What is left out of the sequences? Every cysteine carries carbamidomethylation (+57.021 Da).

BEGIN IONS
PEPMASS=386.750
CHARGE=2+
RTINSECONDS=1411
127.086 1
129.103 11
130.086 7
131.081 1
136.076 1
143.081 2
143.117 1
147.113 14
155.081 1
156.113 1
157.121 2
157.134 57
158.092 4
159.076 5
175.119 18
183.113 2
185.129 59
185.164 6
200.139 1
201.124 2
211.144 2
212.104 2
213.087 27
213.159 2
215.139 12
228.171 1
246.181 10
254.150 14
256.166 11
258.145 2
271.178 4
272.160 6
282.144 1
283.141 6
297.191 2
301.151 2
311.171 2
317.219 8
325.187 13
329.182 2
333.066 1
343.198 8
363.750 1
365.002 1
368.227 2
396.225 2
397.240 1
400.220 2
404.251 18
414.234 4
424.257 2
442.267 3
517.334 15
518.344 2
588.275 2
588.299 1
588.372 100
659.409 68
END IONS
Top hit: IAALSAVK
Confidence in the match: firm, 99%
Mods: none | Calculated mass: 771.4854 Da | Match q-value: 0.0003 | From protein: Large ribosomal subunit protein eL14 (rpl14, Q54Z09) | Residues: 88-95 | Organism: Dictyostelium discoideum
Ions assigned: 129.103 -> y1-H2O, 130.086 -> y1-NH3, 131.081 -> int. SA-CO, 143.081 -> int. AA, 147.113 -> y1, 157.134 -> a2, 159.076 -> int. SA, 183.113 -> int. LS-H2O, 185.129 -> b2, 201.124 -> int. LS, 228.171 -> a3, 246.181 -> y2, 254.150 -> int. ALS-H2O, 256.166 -> b3, 258.145 -> int. SAV, 272.160 -> int. ALS, 317.219 -> y3, 343.198 -> int. AALS, 404.251 -> y4, 517.334 -> y5, 588.372 -> y6, 659.409 -> y7

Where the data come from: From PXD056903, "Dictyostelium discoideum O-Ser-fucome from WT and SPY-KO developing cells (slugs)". In terms of species, the sample is from Dictyostelium discoideum. Sample conditions: strain: AX3; genotype: wild type; treatment: immunoprecipitation with anti-O-Ser-fucose antibody; extract: anti-FOS immunoprecipitate. Cleavage enzyme: trypsin. The mass spectrometer used was Q Exactive Plus, with HCD as the fragmentation method.